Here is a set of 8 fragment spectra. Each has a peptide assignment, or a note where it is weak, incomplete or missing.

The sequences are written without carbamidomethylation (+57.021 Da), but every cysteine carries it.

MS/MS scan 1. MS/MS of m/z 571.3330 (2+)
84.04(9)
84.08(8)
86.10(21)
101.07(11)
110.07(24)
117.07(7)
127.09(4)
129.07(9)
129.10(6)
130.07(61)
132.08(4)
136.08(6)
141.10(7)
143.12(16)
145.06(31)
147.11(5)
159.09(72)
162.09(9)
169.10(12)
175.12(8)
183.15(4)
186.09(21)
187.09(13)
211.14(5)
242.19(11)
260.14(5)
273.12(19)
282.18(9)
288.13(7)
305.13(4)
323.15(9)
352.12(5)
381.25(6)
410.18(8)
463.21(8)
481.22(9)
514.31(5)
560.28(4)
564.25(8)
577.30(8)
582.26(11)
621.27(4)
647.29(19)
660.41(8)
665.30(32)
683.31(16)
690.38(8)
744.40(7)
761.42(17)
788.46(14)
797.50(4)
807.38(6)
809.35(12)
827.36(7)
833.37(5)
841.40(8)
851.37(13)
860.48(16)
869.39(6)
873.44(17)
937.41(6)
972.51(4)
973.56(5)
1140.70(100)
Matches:
  APIVAITGSNAK (prob. 90%)
Peaks accounted for: imm. K-NH3 (84.08) | imm. L/I (86.10) | y(1)-H2O (129.10) | a(2) (141.10) | y(1) (147.11) | b(2) (169.10) | b(3) (282.18) | b(4) (381.25) | y(6) (577.30) | y(7) (690.38) | y(8) (761.42) | y(9) (860.48) | y(10) (973.56)

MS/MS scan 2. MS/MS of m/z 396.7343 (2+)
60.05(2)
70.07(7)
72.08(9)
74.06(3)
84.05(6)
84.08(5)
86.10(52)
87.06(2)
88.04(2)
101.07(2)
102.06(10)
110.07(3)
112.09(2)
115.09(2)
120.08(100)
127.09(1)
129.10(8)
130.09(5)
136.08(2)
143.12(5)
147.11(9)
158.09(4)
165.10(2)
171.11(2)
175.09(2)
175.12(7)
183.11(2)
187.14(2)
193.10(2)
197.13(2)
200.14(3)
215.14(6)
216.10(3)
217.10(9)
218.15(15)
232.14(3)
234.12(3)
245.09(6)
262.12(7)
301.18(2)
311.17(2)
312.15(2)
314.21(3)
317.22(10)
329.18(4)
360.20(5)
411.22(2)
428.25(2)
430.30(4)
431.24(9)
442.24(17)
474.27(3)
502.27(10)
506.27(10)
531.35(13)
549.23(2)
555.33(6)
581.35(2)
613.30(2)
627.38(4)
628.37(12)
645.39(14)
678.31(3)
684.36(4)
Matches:
  FNTLVAK (prob. 99%)
Peaks accounted for: imm. V (72.08) | imm. T (74.06) | imm. K-NH3 (84.08) | imm. L/I (86.10) | imm. N (87.06) | imm. F (120.08) | y(1)-H2O (129.10) | y(1)-NH3 (130.09) | internal VA-CO (143.12) | y(1) (147.11) | internal VA (171.11) | internal TL-CO (187.14) | internal TL-H2O (197.13) | y(2)-H2O (200.14) | internal TL (215.14) | internal NT (216.10) | y(2) (218.15) | a(2) (234.12) | b(2)-NH3 (245.09) | b(2) (262.12) | internal NTL-H2O (311.17) | internal TLV (314.21) | y(3) (317.22) | internal NTL (329.18) | internal NTLV (428.25) | y(4) (430.30) | y(5) (531.35) | y(6)-H2O (627.38) | y(6)-NH3 (628.37) | y(6) (645.39)

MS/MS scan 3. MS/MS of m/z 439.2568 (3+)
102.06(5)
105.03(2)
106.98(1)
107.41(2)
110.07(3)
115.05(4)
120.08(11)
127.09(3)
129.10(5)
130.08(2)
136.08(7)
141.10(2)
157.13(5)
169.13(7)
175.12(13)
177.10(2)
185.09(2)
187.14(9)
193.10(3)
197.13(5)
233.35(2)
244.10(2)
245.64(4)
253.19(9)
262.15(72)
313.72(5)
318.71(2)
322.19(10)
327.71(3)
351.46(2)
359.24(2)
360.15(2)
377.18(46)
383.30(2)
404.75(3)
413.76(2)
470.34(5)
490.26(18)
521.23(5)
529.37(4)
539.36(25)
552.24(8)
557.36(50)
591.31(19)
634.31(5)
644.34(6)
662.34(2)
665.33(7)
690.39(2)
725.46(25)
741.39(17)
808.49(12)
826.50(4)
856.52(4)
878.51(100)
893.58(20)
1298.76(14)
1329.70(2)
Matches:
  KTPTLLATDLSR (prob. 70%)
  KTPTLLADTLSR (prob. 5%)
These differ by one swap of neighbours.
Peaks accounted for under the best match: y(1) (175.12) | y(4)^2 (245.64) | y(2) (262.15) | b(6)-H2O^2 (318.71) | b(6)^2 (327.71) | b(8)-H2O^2 (404.75) | b(8)^2 (413.76) | y(4) (490.26) | y(5) (591.31) | y(6)-H2O (644.34) | y(6) (662.34) | b(7) (725.46) | b(8)-H2O (808.49) | b(8) (826.50)

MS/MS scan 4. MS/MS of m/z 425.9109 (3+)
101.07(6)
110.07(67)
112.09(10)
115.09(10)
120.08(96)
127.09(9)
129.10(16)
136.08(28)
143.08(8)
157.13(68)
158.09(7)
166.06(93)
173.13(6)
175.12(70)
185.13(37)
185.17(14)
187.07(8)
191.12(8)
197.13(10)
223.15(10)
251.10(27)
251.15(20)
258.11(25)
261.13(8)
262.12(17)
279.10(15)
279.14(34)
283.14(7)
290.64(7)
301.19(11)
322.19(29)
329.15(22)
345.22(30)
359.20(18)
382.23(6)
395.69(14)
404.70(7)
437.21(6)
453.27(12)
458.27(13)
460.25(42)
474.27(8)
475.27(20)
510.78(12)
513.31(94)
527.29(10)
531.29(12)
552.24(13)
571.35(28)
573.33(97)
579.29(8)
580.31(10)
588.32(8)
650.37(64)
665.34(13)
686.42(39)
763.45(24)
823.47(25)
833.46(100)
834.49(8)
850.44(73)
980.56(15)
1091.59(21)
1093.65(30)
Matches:
  LAADAALHPLQR (prob. 99%)
Peaks accounted for: imm. Q (101.07) | imm. H (110.07) | imm. R-NH3 (112.09) | a(2) (157.13) | y(1)-NH3 (158.09) | y(1) (175.12) | b(2) (185.13) | internal AAD (258.11) | internal ALH (322.19) | internal AADA (329.15) | y(6)^2 (382.23) | y(8)^2 (453.27) | y(9)^2 (510.78) | y(4) (513.31) | y(5) (650.37) | y(6) (763.45) | y(7) (834.49) | y(10) (1091.59)

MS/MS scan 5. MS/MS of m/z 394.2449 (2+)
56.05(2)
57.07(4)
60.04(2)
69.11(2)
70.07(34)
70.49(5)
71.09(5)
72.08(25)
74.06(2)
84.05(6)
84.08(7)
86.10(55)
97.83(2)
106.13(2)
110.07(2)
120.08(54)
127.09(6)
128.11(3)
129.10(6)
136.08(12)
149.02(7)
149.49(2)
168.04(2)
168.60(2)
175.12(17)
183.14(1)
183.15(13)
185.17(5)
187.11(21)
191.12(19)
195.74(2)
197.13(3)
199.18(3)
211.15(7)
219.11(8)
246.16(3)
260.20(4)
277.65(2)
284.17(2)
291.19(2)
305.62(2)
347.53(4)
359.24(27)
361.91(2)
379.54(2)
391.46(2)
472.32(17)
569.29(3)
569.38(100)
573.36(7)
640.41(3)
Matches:
  FAPLIAR (prob. 99%)
Peaks accounted for: imm. P (70.07) | imm. L/I (86.10) | imm. F (120.08) | y(1) (175.12) | internal PL-CO (183.15) | a(2) (191.12) | internal PL (211.15) | b(2) (219.11) | y(2) (246.16) | y(3) (359.24) | y(4) (472.32) | y(5) (569.38) | y(6) (640.41)

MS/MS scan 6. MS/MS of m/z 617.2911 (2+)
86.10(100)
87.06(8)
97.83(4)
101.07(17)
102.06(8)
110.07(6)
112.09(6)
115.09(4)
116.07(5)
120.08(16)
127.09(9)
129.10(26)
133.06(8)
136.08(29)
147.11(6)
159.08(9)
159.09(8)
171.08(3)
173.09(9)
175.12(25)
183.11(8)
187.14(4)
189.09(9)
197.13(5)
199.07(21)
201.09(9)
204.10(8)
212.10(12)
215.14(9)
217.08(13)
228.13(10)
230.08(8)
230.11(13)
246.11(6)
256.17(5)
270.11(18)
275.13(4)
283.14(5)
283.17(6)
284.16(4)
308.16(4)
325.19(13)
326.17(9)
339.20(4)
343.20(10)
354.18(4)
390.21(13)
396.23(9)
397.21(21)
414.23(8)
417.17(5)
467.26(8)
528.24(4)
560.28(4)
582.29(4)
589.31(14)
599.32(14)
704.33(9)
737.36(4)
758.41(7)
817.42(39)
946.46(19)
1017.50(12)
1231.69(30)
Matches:
  DTAELDDLWR (prob. 99%)
Peaks accounted for: imm. L/I (86.10) | imm. E (102.06) | imm. R-NH3 (112.09) | imm. W (159.09) | y(1) (175.12) | a(2) (189.09) | b(2)-H2O (199.07) | b(2) (217.08) | b(3)-H2O (270.11) | b(4) (417.17) | y(4) (589.31) | y(5) (704.33) | y(6) (817.42) | y(7) (946.46) | y(8) (1017.50)

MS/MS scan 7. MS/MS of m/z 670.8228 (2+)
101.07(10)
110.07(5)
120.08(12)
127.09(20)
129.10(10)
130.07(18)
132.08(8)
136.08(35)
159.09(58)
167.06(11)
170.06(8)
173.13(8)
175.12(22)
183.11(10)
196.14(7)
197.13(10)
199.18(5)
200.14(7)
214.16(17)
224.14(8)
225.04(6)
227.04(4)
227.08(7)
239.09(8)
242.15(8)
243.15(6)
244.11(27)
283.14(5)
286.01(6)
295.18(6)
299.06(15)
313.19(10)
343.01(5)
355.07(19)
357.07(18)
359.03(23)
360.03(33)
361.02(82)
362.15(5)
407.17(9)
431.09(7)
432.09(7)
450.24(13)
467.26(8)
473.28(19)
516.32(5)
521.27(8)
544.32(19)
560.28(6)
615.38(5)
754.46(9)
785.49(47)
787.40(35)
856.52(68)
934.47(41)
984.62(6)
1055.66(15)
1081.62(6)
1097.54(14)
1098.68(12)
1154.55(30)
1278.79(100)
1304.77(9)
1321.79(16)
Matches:
  WGYFDQAGQLR (prob. 99%)
Peaks accounted for: imm. Q (101.07) | imm. F (120.08) | imm. Y (136.08) | imm. W (159.09) | y(1) (175.12) | b(2) (244.11) | b(3) (407.17) | y(4) (473.28) | y(5) (544.32) | y(7) (787.40) | y(8) (934.47) | y(9) (1097.54) | y(10) (1154.55)

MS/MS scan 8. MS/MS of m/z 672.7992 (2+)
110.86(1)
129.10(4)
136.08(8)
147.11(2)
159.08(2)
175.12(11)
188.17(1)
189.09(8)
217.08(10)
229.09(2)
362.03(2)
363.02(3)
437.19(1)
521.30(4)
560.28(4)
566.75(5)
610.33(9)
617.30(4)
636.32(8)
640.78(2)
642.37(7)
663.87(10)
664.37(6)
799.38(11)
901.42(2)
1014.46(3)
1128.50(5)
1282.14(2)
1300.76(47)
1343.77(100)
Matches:
  SENNTYDSSSIK (prob. 99%)
Peaks accounted for: y(1)-H2O (129.10) | imm. Y (136.08) | y(1) (147.11) | a(2) (189.09) | b(2) (217.08) | y(5) (521.30) | y(6) (636.32) | y(7) (799.38) | y(9) (1014.46) | y(10) (1128.50)

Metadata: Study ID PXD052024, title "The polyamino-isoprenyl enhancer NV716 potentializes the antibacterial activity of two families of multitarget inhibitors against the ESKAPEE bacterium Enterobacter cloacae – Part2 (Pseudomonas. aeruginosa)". Sample species: Pseudomonas aeruginosa BWHPSA046. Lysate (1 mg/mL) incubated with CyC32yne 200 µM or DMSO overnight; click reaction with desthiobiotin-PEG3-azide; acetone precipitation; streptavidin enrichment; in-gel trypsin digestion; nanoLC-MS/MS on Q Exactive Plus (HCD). The sample was digested using trypsin. Spectra from Q Exactive Plus. These are deconvoluted peaks, so an ion of higher charge, the precursor included, can appear at its 1+ m/z.